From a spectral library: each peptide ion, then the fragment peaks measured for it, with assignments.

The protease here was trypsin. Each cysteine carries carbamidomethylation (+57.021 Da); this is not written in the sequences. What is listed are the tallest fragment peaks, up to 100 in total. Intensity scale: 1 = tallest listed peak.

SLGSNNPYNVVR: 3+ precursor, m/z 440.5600
101.071[0.04]
110.072[0.03]
119.049[0.04]
120.081[0.10]
127.051[0.03]
127.087[0.22]
128.107[0.10]
129.103[0.19]
130.087[0.20]
131.082[0.03]
136.076[0.78] [immonium Y]
141.066[0.04]
147.113[0.23]
155.082[0.05]
155.118[0.03]
158.093[0.03] [y1-NH3]
159.076[0.03]
173.129[1.00] [a2]
175.119[0.17] [y1]
183.113[0.08] [b2-H2O]
184.072[0.03] [internal SN-H2O]
185.056[0.03]
186.124[0.07] [internal NV-CO]
187.071[0.03]
200.139[0.03]
200.631[0.03]
201.124[0.28] [b2]
202.083[0.02] [internal SN]
207.113[0.03]
212.067[0.03]
214.119[0.03] [internal NV]
215.139[0.04]
218.150[0.15]
229.093[0.03] [internal NN]
231.062[0.04]
233.129[0.09]
235.108[0.05]
237.124[0.09]
244.093[0.06]
257.161[0.04] [y2-NH3]
258.143[0.05] [b3]
265.118[0.03]
267.116[0.06]
274.188[0.13] [y2]
282.182[0.11]
284.160[0.10]
302.171[0.05]
319.166[0.03]
331.234[0.11]
339.093[0.04]
341.111[0.03]
346.176[0.06]
356.120[0.04]
357.177[0.04]
359.120[0.10]
364.188[0.03]
373.149[0.04] [internal GSNN]
373.256[0.12] [y3]
374.212[0.11] [y6++]
375.167[0.05] [internal NPY]
383.230[0.18]
401.240[0.11]
414.206[0.07]
421.562[0.09]
429.214[0.08]
430.159[0.03]
442.266[0.08]
447.224[0.08]
459.223[0.02] [b5]
459.293[0.08]
470.272[0.05] [y4-NH3]
472.206[0.04]
487.299[0.56] [y4]
498.268[0.03]
511.286[0.03]
528.290[0.07]
536.319[0.05]
538.225[0.03]
543.244[0.03]
546.295[0.08]
555.254[0.03] [b6-H2O]
556.234[0.04] [b6-NH3]
573.262[0.07] [b6]
574.322[0.18]
583.315[0.27]
644.347[0.03]
650.364[0.20] [y5]
661.332[0.03]
671.332[0.04]
672.312[0.03]
689.347[0.39]
730.383[0.03] [y6-NH3]
742.373[0.03]
743.365[0.06]
747.415[0.31] [y6]
760.384[0.16]
861.445[0.02]
906.438[0.07]
1019.516[0.05]
1024.486[0.03]
Confidence: 0.99